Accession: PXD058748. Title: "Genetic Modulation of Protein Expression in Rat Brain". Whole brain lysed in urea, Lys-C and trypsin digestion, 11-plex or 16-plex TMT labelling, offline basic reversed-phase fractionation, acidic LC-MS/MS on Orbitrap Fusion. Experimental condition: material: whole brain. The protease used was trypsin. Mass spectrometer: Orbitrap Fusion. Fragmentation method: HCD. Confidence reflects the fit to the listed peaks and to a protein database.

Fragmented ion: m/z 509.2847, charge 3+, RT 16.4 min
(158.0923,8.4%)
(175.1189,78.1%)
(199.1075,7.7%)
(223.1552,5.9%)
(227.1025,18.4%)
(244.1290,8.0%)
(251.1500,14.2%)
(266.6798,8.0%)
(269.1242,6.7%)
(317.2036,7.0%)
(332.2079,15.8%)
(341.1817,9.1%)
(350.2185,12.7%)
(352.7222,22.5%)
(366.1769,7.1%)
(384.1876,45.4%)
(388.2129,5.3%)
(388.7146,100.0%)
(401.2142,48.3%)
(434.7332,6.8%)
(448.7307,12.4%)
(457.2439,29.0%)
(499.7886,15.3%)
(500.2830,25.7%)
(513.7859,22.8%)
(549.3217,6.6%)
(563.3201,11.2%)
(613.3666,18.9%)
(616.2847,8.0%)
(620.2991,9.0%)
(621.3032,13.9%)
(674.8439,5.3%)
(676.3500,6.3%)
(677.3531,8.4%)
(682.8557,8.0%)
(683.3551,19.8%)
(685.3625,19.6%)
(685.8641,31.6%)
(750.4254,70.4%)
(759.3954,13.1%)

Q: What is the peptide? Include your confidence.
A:
#1 [TMTpro]-AREDHLVPER, 0.99

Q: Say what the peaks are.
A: 388.7146 b4++ | 175.1189 y1 | 750.4254 y6 | 401.2142 y3 | 384.1876 y3-NH3 | 457.2439 b5++ | 500.2830 y4 | 513.7859 b6++ | 613.3666 y5 | 227.1025 internal PE | 251.1500 internal HL | 759.3954 b4-NH3 | 350.2185 internal HLV | 448.7307 b5-NH3++ | 563.3201 b7++ | 158.0923 y1-NH3 | 266.6798 b2++ | 199.1075 internal PE-CO | 366.1769 internal DHL | 223.1552 internal HL-CO

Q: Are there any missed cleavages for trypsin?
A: 1 skipped, after R2.